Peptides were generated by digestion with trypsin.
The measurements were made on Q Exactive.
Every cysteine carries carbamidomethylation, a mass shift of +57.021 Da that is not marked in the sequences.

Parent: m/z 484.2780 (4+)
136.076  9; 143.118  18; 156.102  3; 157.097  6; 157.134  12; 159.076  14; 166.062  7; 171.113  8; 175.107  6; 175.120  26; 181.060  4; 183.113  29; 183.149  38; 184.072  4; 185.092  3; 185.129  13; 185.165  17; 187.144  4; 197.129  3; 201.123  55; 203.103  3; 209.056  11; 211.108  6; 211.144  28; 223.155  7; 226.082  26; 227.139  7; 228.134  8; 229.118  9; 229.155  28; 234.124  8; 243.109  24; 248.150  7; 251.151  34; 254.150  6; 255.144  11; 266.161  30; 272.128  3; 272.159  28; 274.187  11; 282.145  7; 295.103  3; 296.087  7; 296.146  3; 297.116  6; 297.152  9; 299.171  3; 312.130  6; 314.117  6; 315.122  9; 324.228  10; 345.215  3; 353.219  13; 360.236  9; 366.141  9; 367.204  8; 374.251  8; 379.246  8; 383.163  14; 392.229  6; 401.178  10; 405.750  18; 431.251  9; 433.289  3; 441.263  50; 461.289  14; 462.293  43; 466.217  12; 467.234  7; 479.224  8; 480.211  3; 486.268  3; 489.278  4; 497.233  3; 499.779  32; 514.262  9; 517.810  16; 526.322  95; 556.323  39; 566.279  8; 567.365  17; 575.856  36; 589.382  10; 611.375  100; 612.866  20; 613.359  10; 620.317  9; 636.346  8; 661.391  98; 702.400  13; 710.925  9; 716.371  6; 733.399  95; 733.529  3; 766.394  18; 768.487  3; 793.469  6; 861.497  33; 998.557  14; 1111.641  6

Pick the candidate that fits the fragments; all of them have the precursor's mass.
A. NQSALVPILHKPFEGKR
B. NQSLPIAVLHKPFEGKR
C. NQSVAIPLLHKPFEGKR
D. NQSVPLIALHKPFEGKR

A - NQSALVPILHKPFEGKR.

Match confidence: confident, 99%
Annotation:
- 175.12: y1
- 226.08: b2-NH3
- 243.11: b2
- 254.15: internal SAL-H2O
- 272.16: internal SAL
- 312.13: b3-H2O
- 324.23: internal PIL
- 360.24: y3
- 367.20: y6^2
- 379.25: internal LHK
- 383.16: b4-H2O
- 401.18: b4
- 431.25: y7^2
- 441.26: y11^3
- 461.29: internal PILH
- 486.27: a5
- 489.28: y4
- 497.23: b5-NH3
- 499.78: y8^2
- 514.26: b5
- 556.32: y9^2
- 589.38: internal PILHK
- 612.87: y10^2
- 636.35: y5
- 661.39: y11^2
- 710.93: y12^2
- 716.37: y6-NH3
- 733.40: y6
- 861.50: y7
- 998.56: y8
- 1111.64: y9